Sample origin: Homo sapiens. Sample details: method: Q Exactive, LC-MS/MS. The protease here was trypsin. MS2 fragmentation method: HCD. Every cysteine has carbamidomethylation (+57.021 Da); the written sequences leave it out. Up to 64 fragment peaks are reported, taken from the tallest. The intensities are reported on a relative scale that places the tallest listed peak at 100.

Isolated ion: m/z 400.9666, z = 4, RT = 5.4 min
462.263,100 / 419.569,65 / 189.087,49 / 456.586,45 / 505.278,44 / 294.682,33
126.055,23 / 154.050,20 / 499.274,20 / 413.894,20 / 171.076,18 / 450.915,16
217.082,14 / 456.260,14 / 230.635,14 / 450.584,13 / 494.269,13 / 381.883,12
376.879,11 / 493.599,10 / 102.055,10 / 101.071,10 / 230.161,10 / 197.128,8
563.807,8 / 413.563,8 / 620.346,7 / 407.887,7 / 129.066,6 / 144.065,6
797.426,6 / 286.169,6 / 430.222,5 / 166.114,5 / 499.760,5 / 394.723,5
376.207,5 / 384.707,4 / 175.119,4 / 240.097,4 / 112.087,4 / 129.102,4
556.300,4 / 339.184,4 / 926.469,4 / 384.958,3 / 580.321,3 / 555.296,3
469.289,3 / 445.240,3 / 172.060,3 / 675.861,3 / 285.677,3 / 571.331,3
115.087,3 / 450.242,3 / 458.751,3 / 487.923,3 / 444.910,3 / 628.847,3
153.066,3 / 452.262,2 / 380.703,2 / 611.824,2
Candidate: SEQIRAQAEERRK (99%)
Modifications: none; Chemical formula: C64H113N25O23; Share of listed intensity explained: 45%; Precursor neutral mass: 1599.837 Da
Fragment annotation: 230.161 = y3++ | 294.682 = y4++ | 394.723 = y6++ | 458.751 = y7++ | 494.269 = y8++ | 381.883 = y9+++ | 462.263 = y11+++ | 505.278 = y12+++ | 217.082 = b2 | 129.102 = y1-H2O | 571.331 = y4-NH3 | 285.677 = y4-H2O++ | 286.169 = y4-NH3++ | 450.242 = y7-NH3++ | 563.807 = y9-NH3++ | 620.346 = y10-NH3++ | 189.087 = a2 | 469.289 = int. QIRA | 101.071 = imm. Q | 102.055 = imm. E | 112.087 = imm. R-NH3